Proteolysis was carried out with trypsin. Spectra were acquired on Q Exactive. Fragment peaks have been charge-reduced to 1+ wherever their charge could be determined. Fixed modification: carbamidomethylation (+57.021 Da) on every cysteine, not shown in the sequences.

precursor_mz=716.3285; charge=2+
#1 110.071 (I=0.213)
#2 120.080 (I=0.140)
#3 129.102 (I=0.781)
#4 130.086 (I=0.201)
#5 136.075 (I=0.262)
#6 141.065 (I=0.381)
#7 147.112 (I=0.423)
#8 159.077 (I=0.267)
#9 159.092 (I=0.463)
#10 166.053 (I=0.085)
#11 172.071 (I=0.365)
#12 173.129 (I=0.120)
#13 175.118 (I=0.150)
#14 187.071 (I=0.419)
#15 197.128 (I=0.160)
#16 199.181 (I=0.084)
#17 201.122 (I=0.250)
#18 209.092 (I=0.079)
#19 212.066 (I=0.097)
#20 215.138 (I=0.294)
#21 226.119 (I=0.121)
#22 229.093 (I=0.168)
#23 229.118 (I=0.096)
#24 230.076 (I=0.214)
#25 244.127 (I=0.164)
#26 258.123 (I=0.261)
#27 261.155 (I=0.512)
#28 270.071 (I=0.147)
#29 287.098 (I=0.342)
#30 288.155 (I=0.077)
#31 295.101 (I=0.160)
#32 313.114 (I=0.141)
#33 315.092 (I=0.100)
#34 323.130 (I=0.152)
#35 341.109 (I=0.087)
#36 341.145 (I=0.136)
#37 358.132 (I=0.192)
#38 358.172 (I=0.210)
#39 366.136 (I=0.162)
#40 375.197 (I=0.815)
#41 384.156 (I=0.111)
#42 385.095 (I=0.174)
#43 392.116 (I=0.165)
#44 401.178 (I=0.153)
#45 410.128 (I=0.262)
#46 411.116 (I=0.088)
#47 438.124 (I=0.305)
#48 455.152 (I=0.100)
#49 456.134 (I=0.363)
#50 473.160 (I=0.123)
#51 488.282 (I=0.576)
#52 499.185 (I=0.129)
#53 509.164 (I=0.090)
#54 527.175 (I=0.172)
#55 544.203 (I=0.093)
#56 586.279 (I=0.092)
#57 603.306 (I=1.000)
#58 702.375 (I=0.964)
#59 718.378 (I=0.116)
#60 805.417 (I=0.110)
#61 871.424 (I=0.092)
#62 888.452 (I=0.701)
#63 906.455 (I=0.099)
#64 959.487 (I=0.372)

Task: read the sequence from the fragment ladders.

The precursor's neutral mass is 1430.642 Da, given m/z 716.3285 and charge 2+.

Reading from the C-terminal end, the y series starts at water plus a proton (19.018):
y1 147.112: +128.094 = K
y2 261.155: +114.043 = N
y3 375.197: +114.042 = N
y4 488.282: +113.085 = L/I
y5 603.306: +115.024 = D
y6 702.375: +99.069 = V
y7 888.452: +186.077 = W
y8 959.487: +71.035 = A
Last y ion to whole peptide (MH+): 472.16 = a gap, left open

b ladder, read from the N-terminal end, beginning with a proton (1.007):
b? 187.071: +186.064 = a gap, perhaps W, or A + D, or E + G
b? 358.132: +171.061 = a gap, perhaps G + N
b? 473.160: +115.028 = D

That gives <gap 186.064><gap 171.061>DAWVDLNNK; these steps do not settle the rest. L is written for L/I.

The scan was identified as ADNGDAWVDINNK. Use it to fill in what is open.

Gap 186.064 -> AD (186.064)
Gap 171.061 -> NG (171.064)
Its calculated mass is 1430.643 Da, and the precursor gives 1430.642.

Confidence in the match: very high, 99%
Interpreted peaks: 129.102 is y1-H2O+; 130.086 is y1-NH3+; 147.112 is y1+; 159.077 is a2+; 159.092 is imm. W; 172.071 is int. NG; 187.071 is b2+; 201.122 is int. DI-CO; 229.093 is int. NN; 229.118 is int. DI; 230.076 is int. DN; 244.127 is y2-NH3+; 258.123 is int. AW; 261.155 is y2+; 287.098 is int. DNG; 341.109 is b4-NH3+; 358.132 is b4+; 358.172 is y3-NH3+; 375.197 is y3+; 401.178 is int. WVD; 455.152 is b5-H2O+; 456.134 is b5-NH3+; 473.160 is b5+; 488.282 is y4+; 527.175 is b6-NH3+; 586.279 is y5-NH3+; 603.306 is y5+; 702.375 is y6+; 871.424 is y7-NH3+; 888.452 is y7+; 959.487 is y8+